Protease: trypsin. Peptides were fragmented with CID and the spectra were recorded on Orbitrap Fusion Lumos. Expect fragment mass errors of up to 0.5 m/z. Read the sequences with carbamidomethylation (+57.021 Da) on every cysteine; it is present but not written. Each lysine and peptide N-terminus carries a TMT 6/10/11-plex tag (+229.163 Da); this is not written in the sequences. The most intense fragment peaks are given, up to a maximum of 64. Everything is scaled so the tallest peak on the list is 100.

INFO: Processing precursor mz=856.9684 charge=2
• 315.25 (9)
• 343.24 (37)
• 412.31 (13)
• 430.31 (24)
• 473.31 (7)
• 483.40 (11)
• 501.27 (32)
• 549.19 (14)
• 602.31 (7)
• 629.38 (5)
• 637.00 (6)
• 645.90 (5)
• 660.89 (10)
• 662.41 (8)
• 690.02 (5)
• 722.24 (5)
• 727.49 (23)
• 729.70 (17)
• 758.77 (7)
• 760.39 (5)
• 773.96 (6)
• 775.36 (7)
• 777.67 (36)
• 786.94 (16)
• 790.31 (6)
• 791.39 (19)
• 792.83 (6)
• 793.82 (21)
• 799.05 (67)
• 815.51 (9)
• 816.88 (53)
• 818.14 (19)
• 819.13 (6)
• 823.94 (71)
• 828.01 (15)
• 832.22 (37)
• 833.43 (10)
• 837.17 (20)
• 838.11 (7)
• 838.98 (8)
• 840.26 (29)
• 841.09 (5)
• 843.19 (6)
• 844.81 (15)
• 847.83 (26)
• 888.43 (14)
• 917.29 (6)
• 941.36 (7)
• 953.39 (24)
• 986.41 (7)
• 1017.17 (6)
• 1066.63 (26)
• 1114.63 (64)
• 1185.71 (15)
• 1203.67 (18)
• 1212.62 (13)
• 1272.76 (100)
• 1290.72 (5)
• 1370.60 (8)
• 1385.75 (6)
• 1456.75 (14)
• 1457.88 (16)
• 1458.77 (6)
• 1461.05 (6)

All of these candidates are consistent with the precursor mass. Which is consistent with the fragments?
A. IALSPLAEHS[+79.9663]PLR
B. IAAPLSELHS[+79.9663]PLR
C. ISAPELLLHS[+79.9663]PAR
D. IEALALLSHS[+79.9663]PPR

C
Matches (b and y ions) = 4 for A, 2 for B, 13 for C and 7 for D.

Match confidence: high
Annotation:
- y6, 760.39
- y8, 986.41
- y10, 1212.62
- b2, 430.31
- b3, 501.27
- b5, 727.49
- b6, 840.26
- b7, 953.39
- b8, 1066.63
- b9, 1203.67
- y5-H3PO4, 549.19
- y5-H2O, 629.38
- y6-H3PO4, 662.41
- y7-H3PO4, 775.36
- y8-H3PO4, 888.43
- y10-H3PO4, 1114.63
- b3-H2O, 483.40
- a1, 315.25
- a3, 473.31
- y3 or b1, 343.24
- b2-H2O or y4-H3PO4, 412.31
- y11-H3PO4 or b9-H2O, 1185.71
- b10-H3PO4 or y12-H3PO4, 1272.76
- p-H2O²⁺, 847.83
- b6 iso1, 841.09